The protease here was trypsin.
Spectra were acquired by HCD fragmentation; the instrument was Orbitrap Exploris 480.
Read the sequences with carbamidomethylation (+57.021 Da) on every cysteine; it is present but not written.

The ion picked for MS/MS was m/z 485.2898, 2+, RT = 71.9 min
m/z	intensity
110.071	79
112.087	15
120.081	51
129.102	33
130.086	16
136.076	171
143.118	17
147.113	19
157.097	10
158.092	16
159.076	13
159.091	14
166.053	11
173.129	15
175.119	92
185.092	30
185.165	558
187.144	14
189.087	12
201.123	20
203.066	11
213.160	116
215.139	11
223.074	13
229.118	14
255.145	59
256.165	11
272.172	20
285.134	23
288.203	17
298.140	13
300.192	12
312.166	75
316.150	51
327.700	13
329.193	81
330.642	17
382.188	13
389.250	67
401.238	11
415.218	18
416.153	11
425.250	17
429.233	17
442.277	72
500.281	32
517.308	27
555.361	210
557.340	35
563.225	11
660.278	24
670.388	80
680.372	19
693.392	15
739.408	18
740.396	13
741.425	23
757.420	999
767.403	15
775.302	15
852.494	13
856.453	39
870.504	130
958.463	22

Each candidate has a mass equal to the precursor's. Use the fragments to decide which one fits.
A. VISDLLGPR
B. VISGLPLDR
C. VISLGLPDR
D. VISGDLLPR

A = VISDLLGPR. The counts of b and y ions that match are 11 for A, 7 for B, 7 for C and 7 for D.

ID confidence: confident, 99%
Peak labels: imm R-NH3 at 112.087, y1-NH3 at 158.092, int IS-CO at 173.129, y1 at 175.119, a2 at 185.165, int IS at 201.123, int SD at 203.066, b2 at 213.160, int DL at 229.118, y2-NH3 at 255.145, y2 at 272.172, int ISD-H2O at 298.140, b3 at 300.192, y3-NH3 at 312.166, int ISD at 316.150, y3 at 329.193, b4 at 415.218, y4-NH3 at 425.250, int ISDL at 429.233, y4 at 442.277, y5 at 555.361, y6 at 670.388, y7-H2O at 739.408, y7-NH3 at 740.396, y7 at 757.420, y8-H2O at 852.494, y8 at 870.504
Looks chimeric with: DPFHYDYQTLR, charge 3, m/z 485.56; its peaks: y2 at 288.203, y3 at 389.250, y4 at 517.308, b5 at 660.278, y5 at 680.372, b6 at 775.302, y7 at 958.463